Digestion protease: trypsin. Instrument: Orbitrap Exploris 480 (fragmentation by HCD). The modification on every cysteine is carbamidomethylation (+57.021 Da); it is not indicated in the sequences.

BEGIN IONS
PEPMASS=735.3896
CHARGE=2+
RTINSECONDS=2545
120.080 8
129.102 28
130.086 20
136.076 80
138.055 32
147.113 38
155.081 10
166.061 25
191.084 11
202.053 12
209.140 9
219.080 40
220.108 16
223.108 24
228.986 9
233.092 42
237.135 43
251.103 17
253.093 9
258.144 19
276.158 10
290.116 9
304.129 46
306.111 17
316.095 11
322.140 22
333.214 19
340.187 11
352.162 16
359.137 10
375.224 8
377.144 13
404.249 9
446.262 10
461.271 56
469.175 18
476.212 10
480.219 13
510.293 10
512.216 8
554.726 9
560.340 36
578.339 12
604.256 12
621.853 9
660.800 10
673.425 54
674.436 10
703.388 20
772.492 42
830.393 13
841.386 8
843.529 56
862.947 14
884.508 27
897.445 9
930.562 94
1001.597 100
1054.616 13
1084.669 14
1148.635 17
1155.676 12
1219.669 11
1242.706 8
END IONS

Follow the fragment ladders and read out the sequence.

Precursor record: m/z 735.3896 | charge 2+ | neutral mass 1468.765 Da.

With water plus a proton (19.018) as the starting point, the y ladder from the C-terminus reads:
y1 147.113: +128.095 = K
y3 333.214: +186.101 = a gap that could be S + V
y4 404.249: +71.035 = A
y5 461.271: +57.022 = G
y6 560.340: +99.069 = V
y7 673.425: +113.085 = L/I
y8 772.492: +99.067 = V
y9 843.529: +71.037 = A
y10 930.562: +87.033 = S
y11 1001.597: +71.035 = A
y12 1148.635: +147.038 = M(+15.99)
y13 1219.669: +71.034 = A
Step from the last y ion to MH+: 250.10 = a gap that could be S + Y

b fragments, read from the N-terminus, starting with one proton (1.007):
b2 251.103: +250.096 = a gap that could be S + Y
b3 322.140: +71.037 = A
b4 469.175: +147.035 = M(+15.99)

The steps fix [250.096 Da]AM[Oxidation]ASAVLVGA[186.101 Da]K, where a mass stands for residues that they leave open. Each L may be isoleucine.

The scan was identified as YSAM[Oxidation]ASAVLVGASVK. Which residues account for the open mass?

YS accounts for the 250.096 gap (calc. 250.095).
SV accounts for the 186.101 gap (calc. 186.100).
Peptide mass: 1468.760 Da (calculated).

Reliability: 99%
Explained peaks:
y1-H2O	129.102
y1-NH3	130.086
imm Y	136.076
y1	147.113
int(AM[Oxidation]-CO)	191.084
int(AM[Oxidation])	219.080
a2	223.108
b2-H2O	233.092
b2	251.103
int(SAV)	258.144
int(AM[Oxidation]A)	290.116
b3-H2O	304.129
int(SAM[Oxidation])	306.111
b3	322.140
y3	333.214
y4	404.249
y5	461.271
b4	469.175
b5-CH4SO	476.212
y6	560.340
y7	673.425
p-CH4SO(2+)	703.388
y8	772.492
y9	843.529
y10	930.562
y11	1001.597
y12	1148.635
y13-CH4SO	1155.676
y13	1219.669
y14-CH4SO	1242.706